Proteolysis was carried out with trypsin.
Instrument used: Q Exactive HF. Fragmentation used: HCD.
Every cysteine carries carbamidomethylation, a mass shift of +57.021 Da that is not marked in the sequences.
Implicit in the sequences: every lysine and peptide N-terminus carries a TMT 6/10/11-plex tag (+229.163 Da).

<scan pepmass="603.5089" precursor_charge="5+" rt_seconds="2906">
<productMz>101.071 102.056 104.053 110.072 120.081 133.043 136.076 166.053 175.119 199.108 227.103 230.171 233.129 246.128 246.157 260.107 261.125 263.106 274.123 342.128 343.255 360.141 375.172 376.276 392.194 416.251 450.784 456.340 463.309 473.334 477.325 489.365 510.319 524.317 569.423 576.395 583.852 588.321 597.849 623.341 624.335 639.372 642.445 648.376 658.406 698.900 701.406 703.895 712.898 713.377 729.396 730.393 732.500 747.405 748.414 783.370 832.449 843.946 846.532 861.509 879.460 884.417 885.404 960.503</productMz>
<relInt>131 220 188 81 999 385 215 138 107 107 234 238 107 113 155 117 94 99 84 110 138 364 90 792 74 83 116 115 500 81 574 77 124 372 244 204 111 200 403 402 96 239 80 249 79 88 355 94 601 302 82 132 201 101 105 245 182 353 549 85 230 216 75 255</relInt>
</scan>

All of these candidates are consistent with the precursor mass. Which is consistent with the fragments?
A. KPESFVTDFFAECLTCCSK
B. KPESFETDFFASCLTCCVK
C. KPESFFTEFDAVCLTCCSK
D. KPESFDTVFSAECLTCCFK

Answer: C
How many b and y ions match? 8 for A, 6 for B, 13 for C and 3 for D.

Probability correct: 0.99
Annotated peaks: y1 376.276, y2 463.309, y3 623.341, y4 783.370, y4++ 392.194, y5 884.417, b4++ 450.784, b5++ 524.317, b6++ 597.849, b7++ 648.376, b8++ 712.898, b10++ 843.946, b11++ 879.460, b7-H2O++ 639.372, b8-H2O++ 703.895, int. PE-CO 199.108, int. PE 227.103, int. CL-CO 246.128, int. VC 260.107, int. FD 263.106, int. CL 274.123, int. CLT 375.172, immonium E 102.056, immonium F 120.081, immonium C(cam) 133.043, whole tag 230.171